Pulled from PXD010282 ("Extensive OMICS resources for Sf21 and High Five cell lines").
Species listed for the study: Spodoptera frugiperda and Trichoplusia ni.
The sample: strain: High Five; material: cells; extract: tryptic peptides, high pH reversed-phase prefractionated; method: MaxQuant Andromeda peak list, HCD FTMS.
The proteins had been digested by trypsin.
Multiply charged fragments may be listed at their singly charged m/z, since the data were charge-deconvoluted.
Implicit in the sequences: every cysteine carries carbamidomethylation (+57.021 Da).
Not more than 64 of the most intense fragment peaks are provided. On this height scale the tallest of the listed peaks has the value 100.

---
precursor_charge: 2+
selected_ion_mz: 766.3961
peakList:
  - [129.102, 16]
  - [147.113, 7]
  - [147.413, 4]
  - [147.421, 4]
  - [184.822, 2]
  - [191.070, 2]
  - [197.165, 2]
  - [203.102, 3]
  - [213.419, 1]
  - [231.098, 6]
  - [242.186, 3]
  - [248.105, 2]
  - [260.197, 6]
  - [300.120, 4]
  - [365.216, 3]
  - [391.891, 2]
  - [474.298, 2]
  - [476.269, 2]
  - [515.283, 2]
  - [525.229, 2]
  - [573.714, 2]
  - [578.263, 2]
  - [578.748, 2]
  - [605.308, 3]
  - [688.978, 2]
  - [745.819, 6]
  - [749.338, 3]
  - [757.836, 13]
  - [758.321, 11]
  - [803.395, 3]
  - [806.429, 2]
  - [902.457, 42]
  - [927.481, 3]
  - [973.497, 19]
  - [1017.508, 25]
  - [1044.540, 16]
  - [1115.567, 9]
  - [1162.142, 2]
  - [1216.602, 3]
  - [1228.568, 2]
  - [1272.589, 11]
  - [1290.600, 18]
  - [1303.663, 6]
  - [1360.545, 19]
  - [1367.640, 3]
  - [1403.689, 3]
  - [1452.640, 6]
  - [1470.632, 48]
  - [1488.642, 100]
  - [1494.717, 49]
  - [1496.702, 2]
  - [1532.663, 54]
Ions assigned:
mz,ion
147.113,y1 +K
260.197,y2 +I
476.269,y4 +SE
605.308,y5 +E
1017.508,y9
1290.600,y12 +GSE
1403.689,y13 +L
242.186,b2 +KL
515.283,b5 +GSE
927.481,b9
1272.589,b12 +ESE
129.102,y1-H2O
902.457,y8-H2O
300.120,internal-PN[+0.9840]S
Leading candidate: KLGSEPN[+0.9840]SIESEIK [good]
Mods: deamidation on N7
Calculated mass: 1530.7777 Da
Error: -0.0 ppm
Bond coverage: 7 of 13
Source protein: Nuclear autoantigenic sperm protein (LOC113494711, A0A7E5VL75)
Residues: 294-307
Measured neutral mass: 1530.778 Da
Residues the ladder does not order: G3-E5, P6-I9, S11-E12